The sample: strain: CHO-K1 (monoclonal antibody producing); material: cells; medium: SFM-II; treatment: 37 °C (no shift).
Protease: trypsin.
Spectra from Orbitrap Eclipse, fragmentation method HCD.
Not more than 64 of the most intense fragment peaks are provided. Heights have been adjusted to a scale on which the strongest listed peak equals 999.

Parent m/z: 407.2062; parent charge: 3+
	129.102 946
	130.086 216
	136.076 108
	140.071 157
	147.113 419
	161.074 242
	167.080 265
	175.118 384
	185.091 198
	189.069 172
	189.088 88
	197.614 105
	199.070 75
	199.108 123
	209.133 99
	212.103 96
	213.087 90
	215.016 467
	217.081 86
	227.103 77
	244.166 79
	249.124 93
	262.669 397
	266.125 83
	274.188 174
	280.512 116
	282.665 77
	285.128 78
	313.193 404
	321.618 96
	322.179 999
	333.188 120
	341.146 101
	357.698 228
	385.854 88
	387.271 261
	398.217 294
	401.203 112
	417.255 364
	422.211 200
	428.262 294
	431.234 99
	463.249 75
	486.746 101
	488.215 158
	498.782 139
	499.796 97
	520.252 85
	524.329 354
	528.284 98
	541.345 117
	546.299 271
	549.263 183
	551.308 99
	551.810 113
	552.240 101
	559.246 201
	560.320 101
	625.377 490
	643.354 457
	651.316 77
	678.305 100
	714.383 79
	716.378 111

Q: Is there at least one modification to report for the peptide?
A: None to report.

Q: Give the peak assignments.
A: 175.12 is y_1 | 417.26 is y_4 | 209.13 is y_4++ | 546.30 is y_5 | 643.35 is y_6 | 322.18 is y_6++ | 714.38 is y_7 | 357.70 is y_7++ | 431.23 is y_8++ | 528.28 is y_5-H2O | 486.75 is y_9-H2O++ | 212.10 is b_2-H2O | 213.09 is b_2-NH3 | 341.15 is b_3-H2O | 488.22 is b_4-H2O | 559.25 is b_5-H2O | 401.20 is parent-H2O+++

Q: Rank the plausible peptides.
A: QTEFAPEGGKR (0.99)

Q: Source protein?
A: ARL14 effector protein (Arl14ep, G3GZ99), residues 160 to 170 (shared; other genes: 1).

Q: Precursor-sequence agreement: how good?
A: Against the calculated m/z of 407.2070, the error is -2.1 ppm.

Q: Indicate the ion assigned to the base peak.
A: mz=322.179; ion=y_6++; description=the last 6 residues (PEGGKR), charge 2+